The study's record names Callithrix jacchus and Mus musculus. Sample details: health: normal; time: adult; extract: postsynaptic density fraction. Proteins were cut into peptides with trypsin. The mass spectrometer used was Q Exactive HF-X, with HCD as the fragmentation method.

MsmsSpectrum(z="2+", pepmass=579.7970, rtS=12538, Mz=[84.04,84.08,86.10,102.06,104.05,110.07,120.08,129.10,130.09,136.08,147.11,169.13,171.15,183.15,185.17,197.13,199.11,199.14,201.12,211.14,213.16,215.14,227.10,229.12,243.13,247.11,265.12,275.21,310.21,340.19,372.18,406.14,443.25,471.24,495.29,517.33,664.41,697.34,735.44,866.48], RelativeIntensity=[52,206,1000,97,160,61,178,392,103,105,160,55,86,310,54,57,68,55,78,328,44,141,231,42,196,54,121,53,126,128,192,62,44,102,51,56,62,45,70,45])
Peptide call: EYMAFGSLLK (strong)
PTMs: none
Monoisotopic mass: 1157.5791 Da
Error: +0.3 ppm
Backbone bonds with an ion: 5 of 9
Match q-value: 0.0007
Observed mass: 1157.579 Da
Explained peaks:
* 84.04 = immonium E-H2O
* 84.08 = immonium K-NH3
* 86.10 = immonium L/I
* 102.06 = a1
* 104.05 = immonium M
* 120.08 = immonium F
* 129.10 = y1-H2O
* 130.09 = y1-NH3
* 136.08 = immonium Y
* 147.11 = y1
* 201.12 = internal SL
* 265.12 = a2
* 406.14 = b3-H2O
* 517.33 = y5
* 664.41 = y6
* 735.44 = y7
* 866.48 = y8